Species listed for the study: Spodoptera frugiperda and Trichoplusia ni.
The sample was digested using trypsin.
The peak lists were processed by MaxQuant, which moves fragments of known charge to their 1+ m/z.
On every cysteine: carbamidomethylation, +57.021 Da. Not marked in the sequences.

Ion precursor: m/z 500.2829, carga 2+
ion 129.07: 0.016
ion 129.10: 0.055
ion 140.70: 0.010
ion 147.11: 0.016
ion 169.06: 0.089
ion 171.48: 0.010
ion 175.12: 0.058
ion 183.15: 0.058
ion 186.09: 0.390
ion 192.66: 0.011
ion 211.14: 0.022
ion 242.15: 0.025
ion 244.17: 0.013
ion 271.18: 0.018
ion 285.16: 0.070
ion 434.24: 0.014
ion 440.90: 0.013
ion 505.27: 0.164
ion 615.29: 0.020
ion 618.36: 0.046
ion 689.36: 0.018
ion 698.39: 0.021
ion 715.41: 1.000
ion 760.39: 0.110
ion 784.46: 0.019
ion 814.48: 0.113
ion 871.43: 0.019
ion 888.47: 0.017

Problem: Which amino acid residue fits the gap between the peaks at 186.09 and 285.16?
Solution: It works out to 99.07, which fits valine (V) (residue mass 99.07).

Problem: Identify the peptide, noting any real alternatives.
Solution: GQVPIATASR
ID confidence: near certain, 99%
Other candidates: nothing close

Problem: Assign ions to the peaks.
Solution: 715.41: y7, 186.09: b2, 505.27: y5, 814.48: y8, 169.06: b2-NH3, 285.16: b3, 175.12: y1, 183.15: int(PI-CO), 618.36: y6, 211.14: int(PI), 698.39: y7-NH3, 434.24: y4